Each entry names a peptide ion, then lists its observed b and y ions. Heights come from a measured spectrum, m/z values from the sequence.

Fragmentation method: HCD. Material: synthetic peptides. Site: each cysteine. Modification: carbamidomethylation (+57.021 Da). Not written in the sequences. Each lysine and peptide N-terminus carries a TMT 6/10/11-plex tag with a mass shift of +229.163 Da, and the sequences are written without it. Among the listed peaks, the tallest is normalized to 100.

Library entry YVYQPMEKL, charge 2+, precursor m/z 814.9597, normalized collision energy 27
393.23 / 42 b1
489.36 / 21 y2
492.30 / 52 b2
618.40 / 6 y3
655.37 / 32 b3
749.41 / 49 b8^2
783.42 / 86 b4
846.50 / 100 y5
974.55 / 20 y6
1011.52 / 4 b6
1137.62 / 34 y7
1140.56 / 9 b7
1236.69 / 17 y8

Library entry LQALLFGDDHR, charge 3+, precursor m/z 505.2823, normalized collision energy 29
156.59 / 2 y2^2
175.12 / 8 y1
214.11 / 2 y3^2
271.62 / 2 y4^2
300.13 / 11 y5^2
312.18 / 57 y2
343.25 / 3 b1
373.66 / 56 y6^2
427.20 / 9 y3
430.21 / 14 y7^2
471.31 / 18 b2
486.75 / 2 y8^2
542.23 / 9 y4
542.35 / 100 b3
599.25 / 68 y5
655.43 / 95 b4
746.32 / 71 y6
768.52 / 43 b5
859.41 / 20 y7

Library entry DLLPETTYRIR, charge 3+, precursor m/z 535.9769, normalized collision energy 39
175.12 / 38 y1
288.20 / 14 y2
304.19 / 3 y4^2
345.20 / 38 b1
354.71 / 6 y5^2
405.24 / 54 y6^2
444.30 / 2 y3
458.28 / 80 b2
518.28 / 37 y8^2
571.37 / 100 b3
574.82 / 7 y9^2
607.37 / 5 y4
631.37 / 24 y10^2
659.86 / 17 b9^2
668.42 / 2 b4
708.42 / 6 y5
716.41 / 6 b10^2
797.46 / 15 b5
809.46 / 7 y6
898.51 / 2 b6
938.51 / 3 y7
1035.56 / 12 y8

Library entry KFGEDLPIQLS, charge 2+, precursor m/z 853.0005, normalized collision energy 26
347.19 / 4 y3
518.30 / 13 b5^2
557.33 / 14 y5
574.84 / 11 b6^2
587.43 / 2 b1
623.37 / 7 b7^2
670.41 / 7 y6
679.91 / 27 b8^2
743.94 / 100 b9^2
800.48 / 87 b10^2
920.56 / 2 b4
1035.59 / 11 b5
1148.67 / 18 b6
1358.81 / 9 b8
1486.87 / 1 b9

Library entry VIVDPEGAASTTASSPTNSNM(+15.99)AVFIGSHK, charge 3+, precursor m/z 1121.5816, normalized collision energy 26
329.24 / 17 b1
376.28 / 33 y1
442.32 / 17 b2
541.39 / 17 b3
656.42 / 100 b4
657.39 / 83 y4
770.47 / 17 y5
775.40 / 17 y12^2
874.45 / 67 y14^2
882.51 / 17 b6
917.54 / 67 y6
917.97 / 33 y15^2
1010.57 / 17 b8
1016.61 / 17 y7
1081.61 / 17 b9
1354.16 / 17 y25^2

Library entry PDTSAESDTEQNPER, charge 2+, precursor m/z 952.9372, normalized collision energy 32
175.12 / 32 y1
327.22 / 2 b1
401.21 / 17 y3
442.25 / 100 b2
515.26 / 8 y4
543.30 / 13 b3
630.33 / 12 b4
643.32 / 27 y5
701.37 / 8 b5
772.36 / 4 y6
830.41 / 28 b6
873.41 / 90 y7
917.44 / 6 b7
988.43 / 7 y8
1032.47 / 67 b8
1075.47 / 21 y9
1133.52 / 6 b9
1204.51 / 10 y10
1262.56 / 22 b10
1275.54 / 11 y11
1362.58 / 17 y12
1390.62 / 14 b11
1463.62 / 66 y13
1504.66 / 27 b12
1578.65 / 8 y14
1730.76 / 15 b14

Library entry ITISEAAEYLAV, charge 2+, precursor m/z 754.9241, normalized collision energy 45
118.09 / 5 y1
189.12 / 6 y2
343.25 / 28 b1
444.30 / 34 b2
557.39 / 34 b3
644.42 / 25 b4
773.46 / 100 b5
844.50 / 66 b6
915.53 / 41 b7
1044.58 / 28 b8

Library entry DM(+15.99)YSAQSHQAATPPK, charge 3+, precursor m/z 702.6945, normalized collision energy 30
285.69 / 7 y3^2
345.20 / 1 b1
376.28 / 19 y1
471.28 / 2 y7^2
473.33 / 13 y2
539.81 / 5 y8^2
570.38 / 100 y3
583.26 / 16 b8^2
647.29 / 61 b9^2
671.43 / 31 y4
682.81 / 55 b10^2
718.33 / 45 b11^2
742.33 / 2 b4
742.47 / 21 y5
768.85 / 34 b12^2
813.37 / 2 b5
813.50 / 24 y6
941.42 / 4 b6
941.56 / 5 y7
1028.46 / 9 b7
1165.51 / 3 b8

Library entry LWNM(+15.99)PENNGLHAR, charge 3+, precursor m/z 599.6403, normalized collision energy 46
175.12 / 42 y1
192.11 / 4 y3^2
246.16 / 16 y2
343.25 / 76 b1
383.21 / 14 y3
496.30 / 4 y4
529.33 / 46 b2
553.32 / 13 y5
643.38 / 100 b3
667.36 / 11 y6
781.41 / 20 y7
790.41 / 5 b4
910.45 / 8 y8
1007.50 / 13 y9